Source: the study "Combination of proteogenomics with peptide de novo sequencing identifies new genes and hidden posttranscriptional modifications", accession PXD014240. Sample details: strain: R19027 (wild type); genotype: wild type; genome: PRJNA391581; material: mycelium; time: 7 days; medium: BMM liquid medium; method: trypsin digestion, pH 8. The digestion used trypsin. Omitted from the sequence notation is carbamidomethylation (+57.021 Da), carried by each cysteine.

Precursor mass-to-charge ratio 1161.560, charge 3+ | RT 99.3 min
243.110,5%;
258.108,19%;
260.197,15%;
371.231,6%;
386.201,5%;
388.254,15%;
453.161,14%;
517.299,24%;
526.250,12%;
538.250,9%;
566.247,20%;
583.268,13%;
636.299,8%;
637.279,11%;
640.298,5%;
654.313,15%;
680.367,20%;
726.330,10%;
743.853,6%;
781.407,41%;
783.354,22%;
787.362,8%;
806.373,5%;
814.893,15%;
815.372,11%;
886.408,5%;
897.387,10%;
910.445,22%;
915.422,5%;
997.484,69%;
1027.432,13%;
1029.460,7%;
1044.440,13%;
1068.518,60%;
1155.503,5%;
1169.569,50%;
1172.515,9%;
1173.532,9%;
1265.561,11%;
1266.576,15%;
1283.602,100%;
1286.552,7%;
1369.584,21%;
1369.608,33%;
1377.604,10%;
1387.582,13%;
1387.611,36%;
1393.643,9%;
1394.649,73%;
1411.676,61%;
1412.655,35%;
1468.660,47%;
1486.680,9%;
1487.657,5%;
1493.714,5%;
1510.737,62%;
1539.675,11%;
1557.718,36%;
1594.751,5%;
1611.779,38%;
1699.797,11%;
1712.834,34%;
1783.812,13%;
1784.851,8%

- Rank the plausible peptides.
  * QEPDLAENFQNTVAAAATTVQNTASETYEQLK (high, 99%)

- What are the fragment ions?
  y2+ = 260.197, y3+ = 388.254, y4+ = 517.299, y5+ = 680.367, y6+ = 781.407, y7+ = 910.445, y8+ = 997.484, y9+ = 1068.518, y10+ = 1169.569, y11+ = 1283.602, y12+ = 1411.676, y13+ = 1510.737, y14+ = 1611.779, y15+ = 1712.834, b2+ = 258.108, b5+ = 583.268, b6+ = 654.313, b7+ = 783.354, b8+ = 897.387, b10+ = 1172.515, b11+ = 1286.552, b12+ = 1387.611, b13+ = 1486.680, b14+ = 1557.718, b16+ = 1699.797, y3-NH3+ = 371.231, y9-NH3++ = 526.250, y11-NH3+ = 1266.576, y12-H2O+ = 1393.643, y12-NH3+ = 1394.649, y13-NH3+ = 1493.714, y14-NH3+ = 1594.751, b4-NH3+ = 453.161, b5-NH3+ = 566.247, b6-H2O+ = 636.299, b6-NH3+ = 637.279, b9-NH3+ = 1027.432, b10-NH3+ = 1155.503, b12-H2O+ = 1369.608, b13-H2O+ = 1468.660, internal QN = 243.110, internal NTVA = 386.201, internal PDLAEN = 640.298

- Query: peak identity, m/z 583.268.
  At m/z 583.268: b5+, corresponding to the first 5 residues (QEPDL), charge 1+.

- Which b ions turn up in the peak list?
  b2, b5, b6, b7, b8, b10, b11, b12, b13, b14 and b16.

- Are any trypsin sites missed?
  Missed sites: 0.